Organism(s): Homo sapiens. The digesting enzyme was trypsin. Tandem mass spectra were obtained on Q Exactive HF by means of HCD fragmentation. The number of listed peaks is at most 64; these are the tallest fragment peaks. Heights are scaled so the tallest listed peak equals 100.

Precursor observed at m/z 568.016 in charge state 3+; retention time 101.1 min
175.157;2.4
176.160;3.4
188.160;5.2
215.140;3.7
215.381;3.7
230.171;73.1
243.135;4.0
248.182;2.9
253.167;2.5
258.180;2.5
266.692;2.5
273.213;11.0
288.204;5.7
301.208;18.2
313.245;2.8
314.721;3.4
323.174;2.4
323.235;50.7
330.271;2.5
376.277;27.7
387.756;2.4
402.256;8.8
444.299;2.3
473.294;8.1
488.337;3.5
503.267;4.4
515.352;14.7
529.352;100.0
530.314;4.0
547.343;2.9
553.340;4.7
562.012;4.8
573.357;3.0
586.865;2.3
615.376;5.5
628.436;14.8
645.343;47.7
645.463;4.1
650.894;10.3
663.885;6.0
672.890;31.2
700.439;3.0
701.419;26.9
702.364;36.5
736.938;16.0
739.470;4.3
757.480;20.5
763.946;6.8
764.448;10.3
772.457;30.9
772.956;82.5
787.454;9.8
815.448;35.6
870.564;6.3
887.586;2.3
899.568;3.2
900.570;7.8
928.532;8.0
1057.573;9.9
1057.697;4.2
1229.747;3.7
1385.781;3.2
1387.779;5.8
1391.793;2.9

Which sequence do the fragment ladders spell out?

The precursor's neutral mass is 1701.026 Da, given m/z 568.016 and charge 3+.

The y ladder begins at 19.018 (water plus a proton) and is read from the C-terminus:
y1 376.277: +357.259 = K(+229.16)
y3 645.463: +269.186 = tentatively L/I + R, order unknown
y5 887.586: +242.123 = tentatively E + L/I, order unknown
y7 1057.697: +170.111 = tentatively A + V, or G + L/I, order unknown
y9 1229.747: +172.050 = tentatively D + G, order unknown
Interval from the last y ion to the full peptide (MH+): 472.29 = tentatively R + S, after taking off the terminal +229.16, order unknown

b ladder as read from the N-terminus, with a proton (1.007) as the base:
b1 301.208: +300.201 = A with the terminal +229.16
b2 402.256: +101.048 = T
b3 473.294: +71.038 = A
b4 530.314: +57.020 = G
b5 645.343: +115.029 = D
b6 702.364: +57.021 = G
b7 815.448: +113.084 = L/I
b8 928.532: +113.084 = L/I
b9 1057.573: +129.041 = E
Gap between the last b ion and the whole peptide (MH+, less water): 626.45 = an unassigned stretch

Result: (tmt)-ATAGDGLLE[269.186 Da]K(tmt), incomplete where a mass is shown. Read L as L or I.

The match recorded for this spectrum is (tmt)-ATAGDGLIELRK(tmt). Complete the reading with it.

- LR: calculated 269.185, observed 269.186
The peptide's calculated mass is 1701.019 Da.

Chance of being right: 99%
Peak labels: y1+ = 376.277, y2++ = 266.692, y3+ = 645.463, y3++ = 323.235, y4++ = 387.756, y5+ = 887.586, y5++ = 444.299, y7+ = 1057.697, y7++ = 529.352, y8++ = 586.865, y9+ = 1229.747, y9++ = 615.376, y10++ = 650.894, y11++ = 701.419, b1+ = 301.208, b2+ = 402.256, b3+ = 473.294, b4+ = 530.314, b5+ = 645.343, b6+ = 702.364, b7+ = 815.448, b8+ = 928.532, b9+ = 1057.573, b11++ = 663.885, y2-NH3+ = 515.352, y2-NH3++ = 258.180, y3-NH3+ = 628.436, y3-NH3++ = 314.721, y4-NH3+ = 757.480, y5-NH3+ = 870.564, a1+ = 273.213, a7+ = 787.454, precursor-H2O+++ = 562.012, IE-CO internal = 215.140, IE internal = 243.135, cleaved tag = 230.171